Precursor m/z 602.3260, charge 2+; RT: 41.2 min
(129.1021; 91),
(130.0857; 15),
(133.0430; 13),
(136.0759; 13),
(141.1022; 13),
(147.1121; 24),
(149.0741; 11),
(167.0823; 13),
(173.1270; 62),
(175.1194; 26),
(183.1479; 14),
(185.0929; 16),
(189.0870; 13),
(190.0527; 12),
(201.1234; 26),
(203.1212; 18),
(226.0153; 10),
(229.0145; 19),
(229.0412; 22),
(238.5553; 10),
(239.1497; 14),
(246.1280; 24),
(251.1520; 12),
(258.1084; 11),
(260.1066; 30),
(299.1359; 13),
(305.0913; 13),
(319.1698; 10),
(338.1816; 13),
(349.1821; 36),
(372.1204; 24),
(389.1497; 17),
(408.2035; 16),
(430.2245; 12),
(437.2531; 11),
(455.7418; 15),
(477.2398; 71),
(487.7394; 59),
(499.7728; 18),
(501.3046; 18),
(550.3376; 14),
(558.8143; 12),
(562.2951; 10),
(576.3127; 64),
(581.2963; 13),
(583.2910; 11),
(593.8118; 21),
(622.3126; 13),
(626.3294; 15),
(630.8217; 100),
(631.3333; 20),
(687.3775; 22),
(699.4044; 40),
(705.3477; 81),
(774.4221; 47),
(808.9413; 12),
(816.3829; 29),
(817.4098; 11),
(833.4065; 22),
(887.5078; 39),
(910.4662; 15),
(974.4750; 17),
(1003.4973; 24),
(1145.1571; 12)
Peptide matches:
1. STQLSHLVYR	99%
Formula: C53H86N16O16; Precursor error: -2.8 ppm; Source protein: Spermatogenesis-associated protein 2 (SPATA2, Q9UM82); Location: 511-520; Measured neutral mass: 1202.637 Da; Order not fixed by the main ion series: S5-H6
Interpreted peaks:
Y immonium 136.0759
y1 175.1194
b2 189.0870
b3-18 299.1359
y2 338.1816
b4 430.2245
y3 437.2531
y8-17^2+ 499.7728
y4 550.3376
y9^2+ 558.8143
precursor-17^2+ 593.8118
y6 774.4221
y7 887.5078

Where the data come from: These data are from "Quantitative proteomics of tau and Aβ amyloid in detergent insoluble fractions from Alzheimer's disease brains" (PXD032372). This sample is of Homo sapiens origin. Sample conditions: material: frontal cortex; clinical group: Alzheimer's disease. Protease for the digest: trypsin. The spectra come from Orbitrap Eclipse, and fragmentation was by HCD.